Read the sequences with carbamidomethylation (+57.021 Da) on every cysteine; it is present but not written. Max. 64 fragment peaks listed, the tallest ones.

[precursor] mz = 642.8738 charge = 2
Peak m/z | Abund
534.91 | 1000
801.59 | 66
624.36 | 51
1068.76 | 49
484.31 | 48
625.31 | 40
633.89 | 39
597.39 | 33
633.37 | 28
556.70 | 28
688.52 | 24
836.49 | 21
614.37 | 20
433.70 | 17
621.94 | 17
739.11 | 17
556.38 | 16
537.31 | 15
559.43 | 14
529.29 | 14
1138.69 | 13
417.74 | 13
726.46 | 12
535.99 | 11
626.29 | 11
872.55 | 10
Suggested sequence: TDPGLLESVLLK
Conf.: 90%
PTMs: none
Intensity explained: 80%
Bond coverage: 5 of 11
Neutral mass: 1283.733 Da
Order taken from the database: T1-D2, P3-L5, S8-L11
Ion assignments:
484.31 → b_5+
534.91 → y_10++
559.43 → y_5+
597.39 → b_6+
633.89 → parent-H2O++
688.52 → y_6+
726.46 → b_7+
801.59 → y_7+
1068.76 → y_10+
1138.69 → b_11+

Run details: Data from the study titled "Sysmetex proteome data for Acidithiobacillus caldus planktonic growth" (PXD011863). The biological material was derived from Acidithiobacillus caldus. Proteins were proteolysed with trypsin. The peptides were measured on LTQ Orbitrap Elite. The fragment scans are low resolution (about ±0.5 m/z).